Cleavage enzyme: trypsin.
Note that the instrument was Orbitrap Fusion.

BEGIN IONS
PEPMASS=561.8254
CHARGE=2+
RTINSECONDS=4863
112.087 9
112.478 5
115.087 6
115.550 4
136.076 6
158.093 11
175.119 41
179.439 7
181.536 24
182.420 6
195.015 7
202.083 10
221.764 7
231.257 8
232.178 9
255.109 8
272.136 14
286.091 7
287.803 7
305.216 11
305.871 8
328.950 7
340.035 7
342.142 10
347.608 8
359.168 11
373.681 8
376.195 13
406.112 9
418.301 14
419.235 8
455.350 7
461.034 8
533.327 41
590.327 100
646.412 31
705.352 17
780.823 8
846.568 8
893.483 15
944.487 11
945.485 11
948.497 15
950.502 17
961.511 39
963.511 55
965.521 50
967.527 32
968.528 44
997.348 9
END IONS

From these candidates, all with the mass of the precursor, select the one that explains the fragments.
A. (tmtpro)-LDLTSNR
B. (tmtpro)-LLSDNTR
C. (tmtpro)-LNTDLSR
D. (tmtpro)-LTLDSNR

Which one? A, (tmtpro)-LDLTSNR.

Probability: 0.90
Labelled peaks:
* 112.087 = immonium R-NH3
* 158.093 = y1-NH3+
* 175.119 = y1+
* 272.136 = y2-NH3+
* 305.216 = intact tag
* 359.168 = y3-NH3+
* 376.195 = y3+
* 418.301 = b1+
* 533.327 = b2+
* 590.327 = y5+
* 646.412 = b3+
* 705.352 = y6+